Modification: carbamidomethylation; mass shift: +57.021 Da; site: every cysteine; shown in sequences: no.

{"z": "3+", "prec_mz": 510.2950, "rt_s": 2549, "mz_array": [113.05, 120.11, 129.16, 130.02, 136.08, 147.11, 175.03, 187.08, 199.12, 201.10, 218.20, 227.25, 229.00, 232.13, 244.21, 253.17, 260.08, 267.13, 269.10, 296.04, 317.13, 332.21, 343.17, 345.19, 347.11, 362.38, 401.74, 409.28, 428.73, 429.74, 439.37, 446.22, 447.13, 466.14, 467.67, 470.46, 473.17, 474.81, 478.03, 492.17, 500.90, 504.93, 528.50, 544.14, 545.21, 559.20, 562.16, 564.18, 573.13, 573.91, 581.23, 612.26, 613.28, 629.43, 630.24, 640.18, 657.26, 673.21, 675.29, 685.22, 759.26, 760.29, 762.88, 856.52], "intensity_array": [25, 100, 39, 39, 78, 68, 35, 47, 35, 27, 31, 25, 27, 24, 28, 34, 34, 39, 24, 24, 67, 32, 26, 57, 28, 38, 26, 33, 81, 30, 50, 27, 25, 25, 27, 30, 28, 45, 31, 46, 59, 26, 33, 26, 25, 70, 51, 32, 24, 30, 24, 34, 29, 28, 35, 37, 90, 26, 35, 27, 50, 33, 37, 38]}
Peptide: KWQTLIEAIVEAK
Probability correct: 90%
Could also be: LDPATSAVTVTRGIK (confidence 5%)
The evidence is split between these peptides.
Mods: none
Theoretical neutral mass: 1527.8661 Da
Explained peaks (first sequence): 147.11 y1, 201.10 y2-NH3, 347.11 y3, 446.22 y4, 544.14 b4, 559.20 y5, 630.24 y6, 657.26 b5, 759.26 y7

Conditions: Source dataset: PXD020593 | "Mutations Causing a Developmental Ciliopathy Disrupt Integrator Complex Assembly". The study covers Drosophila melanogaster and Homo sapiens. Experimental condition: strain: S2. Digestion enzyme: trypsin. The measurements were made on Orbitrap Fusion. Fragment masses are of low resolution, good to about 0.5 m/z.